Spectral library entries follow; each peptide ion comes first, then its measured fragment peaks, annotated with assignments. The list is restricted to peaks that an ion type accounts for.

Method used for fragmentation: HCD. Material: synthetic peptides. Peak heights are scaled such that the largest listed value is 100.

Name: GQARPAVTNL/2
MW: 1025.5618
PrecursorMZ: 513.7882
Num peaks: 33
132.102 8 y1
169.061 4 b2-NH3
186.087 11 b2
198.087 2 TN-H2O internal
216.098 14 TN internal
228.133 3 y2-H2O
229.118 9 y2-NH3
246.145 43 y2
257.124 3 b3
268.166 1 PAV internal
329.183 2 y3-H2O
330.166 14 y3-NH3
340.696 11 b7++
347.193 45 y3
382.214 7 b8-H2O++
391.220 14 b8++
413.225 18 b4
439.236 36 b9-H2O++
446.261 4 y4
448.241 49 b9++
504.784 33 precursor-H2O++
505.276 100 precursor-NH3++
581.316 8 b6
614.351 11 y6
652.386 2 a7
680.384 83 b7
763.423 6 b8-H2O
770.452 3 y7
781.432 55 b8
824.462 2 y8-NH3
841.488 10 y8
878.451 2 b9-NH3
895.475 19 b9
Assignment confidence: 0.99

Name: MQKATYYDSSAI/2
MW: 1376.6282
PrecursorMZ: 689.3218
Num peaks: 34
104.053 15 immonium M
132.102 50 y1
136.076 66 immonium Y
159.077 20 SA internal
203.139 100 y2
243.079 12 b2-NH3
260.106 62 b2
279.097 21 YD internal
290.171 22 y3
361.136 15 DSSA internal
377.202 18 y4
388.201 13 b3
442.159 14 YYD internal
459.239 30 b4
492.230 19 y5
501.223 32 b8++
535.732 20 b9-H2O++
544.738 25 b9++
560.286 47 b5
579.250 90 b10-H2O++
588.255 37 b10++
614.768 79 b11-H2O++
623.772 33 b11++
655.294 35 y6
705.335 14 b6-H2O
723.349 47 b6
818.351 15 y7
886.413 45 b7
1001.439 36 b8
1088.470 23 b9
1118.542 41 y10
1157.487 17 b10-H2O
1175.502 49 b10
1246.541 41 b11
Assignment confidence: 0.99

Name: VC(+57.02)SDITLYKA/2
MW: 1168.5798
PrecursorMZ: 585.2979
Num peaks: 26
136.076 4 immonium Y
218.150 18 y2
232.111 13 a2
260.106 64 b2
292.166 5 YK internal
347.138 4 b3
381.213 11 y3
446.743 4 y8-H2O++
462.167 5 b4
494.299 6 y4
526.757 3 y9-H2O++
535.763 37 y9++
540.777 7 b9++
575.249 6 b5
576.294 34 precursor-H2O++
595.344 16 y5
658.280 4 b6-H2O
676.295 3 b6
708.428 4 y6
771.374 3 b7-H2O
789.380 6 b7
823.455 9 y7
910.489 100 y8
934.437 4 b8-H2O
952.443 12 b8
1070.520 18 y9
Assignment confidence: 0.99

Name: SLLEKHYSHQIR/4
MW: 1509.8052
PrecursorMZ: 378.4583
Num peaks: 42
110.071 50 immonium H
136.076 15 immonium Y
158.093 6 y1-NH3
173.129 100 a2
175.119 21 y1
176.120 2 y1 iso1
201.123 6 b2
215.139 13 LE-CO internal
225.099 6 SH internal
243.133 3 LE internal
266.125 5 HQ internal
266.161 3 KH internal
271.176 2 y2-NH3
273.135 18 HY-CO internal
277.164 10 y4++
288.203 12 y2
301.129 17 HY internal
314.164 2 y7+++
320.680 5 y5++
353.157 5 SHQ internal
370.149 3 HYS-H2O internal
388.159 4 HYS internal
398.252 3 y3-H2O
399.235 8 y3-NH3
402.211 4 y6++
416.262 22 y3
461.736 3 y7-H2O++
462.232 4 y7-NH3++
466.241 2 SHQI internal
470.741 24 y7++
516.217 4 YSHQ internal
534.789 2 y8++
536.295 3 y4-NH3
553.321 14 y4
590.305 3 y9-H2O++
622.343 4 y5-H2O
623.331 4 y5-NH3
640.353 36 y5
785.406 3 y6-H2O
786.395 4 y6-NH3
803.416 37 y6
940.475 9 y7
Assignment confidence: 0.99

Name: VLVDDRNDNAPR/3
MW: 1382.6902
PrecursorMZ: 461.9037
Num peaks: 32
112.087 5 immonium R-NH3
158.092 4 y1-NH3
169.097 2 AP internal
175.119 14 y1
185.165 69 a2
187.108 3 VD-CO internal
213.160 18 b2
215.103 2 VD internal
255.145 24 y2-NH3
272.171 13 y2
326.182 2 y3-NH3
343.208 5 y3
386.178 4 DRN internal
413.202 5 y7-NH3++
421.715 38 y7++
440.225 4 y4-NH3
457.252 41 y4
470.223 2 y8-H2O++
470.715 9 y8-NH3++
479.228 100 y8++
486.228 2 VDDR internal
501.204 12 DDRN internal
528.228 4 y9-NH3++
536.742 26 y9++
572.278 6 y5
577.762 5 y10-NH3++
586.276 69 y10++
634.305 3 y11-NH3++
642.818 33 y11++
686.316 16 y6
940.429 4 y8-NH3
1055.450 10 y9-NH3
Assignment confidence: 0.99